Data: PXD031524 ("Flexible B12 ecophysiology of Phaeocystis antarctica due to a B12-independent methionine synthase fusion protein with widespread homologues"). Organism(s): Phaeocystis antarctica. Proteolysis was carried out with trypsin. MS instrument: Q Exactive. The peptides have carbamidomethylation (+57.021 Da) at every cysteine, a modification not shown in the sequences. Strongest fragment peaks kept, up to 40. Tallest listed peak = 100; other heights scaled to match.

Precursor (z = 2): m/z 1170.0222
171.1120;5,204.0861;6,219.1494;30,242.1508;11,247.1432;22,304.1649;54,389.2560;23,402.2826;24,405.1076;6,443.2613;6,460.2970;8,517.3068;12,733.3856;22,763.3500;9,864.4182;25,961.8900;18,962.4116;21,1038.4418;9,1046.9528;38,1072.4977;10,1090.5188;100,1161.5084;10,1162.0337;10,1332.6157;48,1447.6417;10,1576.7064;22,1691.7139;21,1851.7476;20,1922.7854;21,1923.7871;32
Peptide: FVGLACDEDNQPEMSEDRVK
Conf.: near certain, 99%
Modified residues: only the fixed ones
Formula: C96H151N27O37S2
Calculated monoisotopic mass: 2338.0206 Da
Mass error: +4.0 ppm
Explained intensity: 88%
Bonds covered: 13 of 19
Observed mass: 2338.030 Da
Assignments: y3 (402.28); y4 (517.31); y6 (733.39); y7 (864.42); y9 (1090.52); y11 (1332.62); y12 (1447.64); y13 (1576.71); y14 (1691.71); y15 (1851.75); y16 (1922.79); y16++ (961.89); y18++ (1046.95); b2 (247.14); b3 (304.16); b7 (763.35); y9-H2O (1072.50); b18-H2O++ (1038.44); a2 (219.15); precursor-NH3++ (1161.51); int(GL) (171.11); int(GLA) (242.15); int(CDE) (405.11); y16 isotope (1923.79)